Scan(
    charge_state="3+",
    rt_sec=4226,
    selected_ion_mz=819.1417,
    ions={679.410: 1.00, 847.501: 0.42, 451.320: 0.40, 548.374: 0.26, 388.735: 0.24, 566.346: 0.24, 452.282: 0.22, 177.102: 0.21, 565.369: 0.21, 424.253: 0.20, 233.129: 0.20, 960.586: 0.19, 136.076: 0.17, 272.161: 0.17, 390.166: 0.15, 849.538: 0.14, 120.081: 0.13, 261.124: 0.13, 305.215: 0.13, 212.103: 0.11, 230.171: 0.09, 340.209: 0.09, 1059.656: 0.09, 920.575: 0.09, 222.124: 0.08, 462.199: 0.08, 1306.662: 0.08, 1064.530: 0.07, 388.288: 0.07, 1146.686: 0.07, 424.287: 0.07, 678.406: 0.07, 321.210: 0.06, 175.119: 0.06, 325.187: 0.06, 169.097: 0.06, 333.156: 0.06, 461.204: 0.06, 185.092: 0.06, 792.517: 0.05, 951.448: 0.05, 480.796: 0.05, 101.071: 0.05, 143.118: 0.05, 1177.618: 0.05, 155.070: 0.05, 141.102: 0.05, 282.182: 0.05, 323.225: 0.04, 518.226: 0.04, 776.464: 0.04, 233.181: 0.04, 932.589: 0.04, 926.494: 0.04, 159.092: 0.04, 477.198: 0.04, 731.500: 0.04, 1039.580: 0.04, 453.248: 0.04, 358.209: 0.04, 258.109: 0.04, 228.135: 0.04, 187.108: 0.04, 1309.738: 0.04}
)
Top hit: [TMTpro]-FINPAIVSPYEAGILDK[TMTpro] 99%
Formula: C103[13C]14H185N21[15N]4O31
Calculated monoisotopic mass: 2454.4019 Da
Precursor mass error: +0.5 ppm
Protein: Neurofibromin (NF1, P21359)
Location: 1413-1429
Precursor neutral mass: 2454.403 Da
Order not shown by the fragments: P9-E11
Peak identities:
F immonium 120.081
Y immonium 136.076
internal PA-CO 141.102
internal PA 169.097
internal SP 185.092
internal VS 187.108
internal NP 212.103
internal IN 228.135
internal PY-CO 233.129
internal EAG 258.109
internal PY 261.124
internal PAI 282.182
cleaved tag 305.215
internal INP 325.187
internal PYE 390.166
a1 424.287
y1 451.320
b1 452.282
internal PYEA 461.204
internal SPYE 477.198
internal PYEAG 518.226
b2 565.369
y2 566.346
b3 679.410
b4 776.464
y4 792.517
b5 847.501
y5 849.538
y6 920.575
a6 932.589
b6 960.586
b7 1059.656
b8 1146.686
y9 1309.738

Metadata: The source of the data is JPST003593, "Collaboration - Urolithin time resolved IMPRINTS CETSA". Sample species: Homo sapiens. Recorded for this sample: strain: HEK293; material: cells; fraction: 18. The sample was digested using trypsin. Fragmentation by HCD; spectra measured on Q Exactive.